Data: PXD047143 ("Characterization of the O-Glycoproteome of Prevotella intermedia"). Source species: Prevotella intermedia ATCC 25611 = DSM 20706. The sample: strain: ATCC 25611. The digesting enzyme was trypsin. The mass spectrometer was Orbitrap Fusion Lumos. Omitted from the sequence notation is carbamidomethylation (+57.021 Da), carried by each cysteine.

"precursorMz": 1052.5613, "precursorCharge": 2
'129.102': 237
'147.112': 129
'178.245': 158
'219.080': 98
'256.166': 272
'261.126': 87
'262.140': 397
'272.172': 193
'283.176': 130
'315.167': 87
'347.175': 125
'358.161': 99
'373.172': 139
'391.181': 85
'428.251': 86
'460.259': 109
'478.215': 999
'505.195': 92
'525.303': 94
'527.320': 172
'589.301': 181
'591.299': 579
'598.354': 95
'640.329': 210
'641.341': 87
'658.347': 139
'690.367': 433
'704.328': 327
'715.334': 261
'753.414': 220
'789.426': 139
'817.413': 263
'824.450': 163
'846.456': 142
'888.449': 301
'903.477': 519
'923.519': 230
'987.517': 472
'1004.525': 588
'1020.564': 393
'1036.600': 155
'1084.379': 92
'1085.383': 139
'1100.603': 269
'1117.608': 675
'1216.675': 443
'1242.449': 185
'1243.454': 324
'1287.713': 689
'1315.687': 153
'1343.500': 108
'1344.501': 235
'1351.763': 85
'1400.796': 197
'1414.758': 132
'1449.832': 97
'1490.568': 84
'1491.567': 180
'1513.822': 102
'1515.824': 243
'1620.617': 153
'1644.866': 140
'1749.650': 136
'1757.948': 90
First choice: KAM[+15.9949]LEDIAVLTGGVVISEDK (confident)
Calculated mass: 2103.1133 Da
Bonds covered: 17 of 19
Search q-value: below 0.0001
Neutral mass: 2103.108 Da
Order taken from the database: K1-M3
Fragment ions:
147.112	y1
262.140	y2
391.181	y3
478.215	y4
591.299	y5
690.367	y6
846.456	y8
903.477	y9
1004.525	y10
1117.608	y11
1216.675	y12
1287.713	y13
1400.796	y14
1515.824	y15
1644.866	y16
1757.948	y17
347.175	b3
460.259	b4
589.301	b5
704.328	b6
817.413	b7
888.449	b8
987.517	b9
1100.603	b10
1315.687	b13
658.347	b13^2
1414.758	b14
1513.822	b15
129.102	y1-18
373.172	y3-18
283.176	b3-64
525.303	b5-64
640.329	b6-64
753.414	b7-64
824.450	b8-64
923.519	b9-64
1036.600	b10-64
1449.832	b15-64
1020.564	precursor-64^2
219.080	internal-AM[+15.9949]
256.166	internal-GVV
261.126	internal-M[+15.9949]L
315.167	internal-TGGV
358.161	internal-LED
505.195	internal-M[+15.9949]LED